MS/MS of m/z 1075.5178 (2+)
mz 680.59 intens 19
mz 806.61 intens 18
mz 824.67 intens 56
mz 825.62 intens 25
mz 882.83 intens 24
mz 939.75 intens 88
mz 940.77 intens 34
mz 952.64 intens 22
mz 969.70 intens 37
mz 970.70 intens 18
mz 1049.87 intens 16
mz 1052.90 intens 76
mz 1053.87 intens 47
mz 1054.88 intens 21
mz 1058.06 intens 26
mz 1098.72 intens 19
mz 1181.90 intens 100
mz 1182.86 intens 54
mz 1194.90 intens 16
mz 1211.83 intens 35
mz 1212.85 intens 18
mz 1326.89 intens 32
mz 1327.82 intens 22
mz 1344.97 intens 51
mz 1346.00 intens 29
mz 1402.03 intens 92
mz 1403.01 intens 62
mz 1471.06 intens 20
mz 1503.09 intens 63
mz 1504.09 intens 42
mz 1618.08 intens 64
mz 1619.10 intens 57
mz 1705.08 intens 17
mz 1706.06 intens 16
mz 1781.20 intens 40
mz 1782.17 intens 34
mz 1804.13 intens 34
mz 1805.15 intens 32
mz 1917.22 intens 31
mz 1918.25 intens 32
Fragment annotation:
mz,ion
680.59,y6
806.61,b8
824.67,y8
825.62,y8 iso1
939.75,y9
940.77,y9 iso1
952.64,b9-NH3
969.70,b9
970.70,b9 iso1
1052.90,y10
1053.87,y10 iso1
1098.72,b10
1181.90,y11
1182.86,y11 iso1
1194.90,b11-NH3
1211.83,b11
1212.85,b11 iso1
1326.89,b12
1327.82,b12 iso1
1344.97,y12
1346.00,y12 iso1
1402.03,y13
1403.01,y13 iso1
1471.06,b14
1503.09,y14
1504.09,y14 iso1
1618.08,y15
1619.10,y15 iso1
1705.08,b16
1706.06,b16 iso1
1781.20,y16
1782.17,y16 iso1
1804.13,b17
1805.15,b17 iso1
1917.22,b18
1918.25,b18 iso1
Likeliest peptide: AANLYDTGYELDGSAYVISK (near certain)
Modifications: none | Chemical formula: C96H144N22O34 | Calculated mass: 2149.0215 Da | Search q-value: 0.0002 | Observed mass: 2149.021 Da

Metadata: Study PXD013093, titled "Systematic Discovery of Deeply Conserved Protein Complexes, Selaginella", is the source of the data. The sample was prepared from Selaginella moellendorffii. Sample conditions: run type: fraction series; material: green tissue; extract: native protein extract, size exclusion chromatography; fraction: SEC fraction 23. The protease used was trypsin. The mass spectrometer used for acquisition was Orbitrap Fusion Lumos. MS2 resolution: low (0.5 m/z tolerance).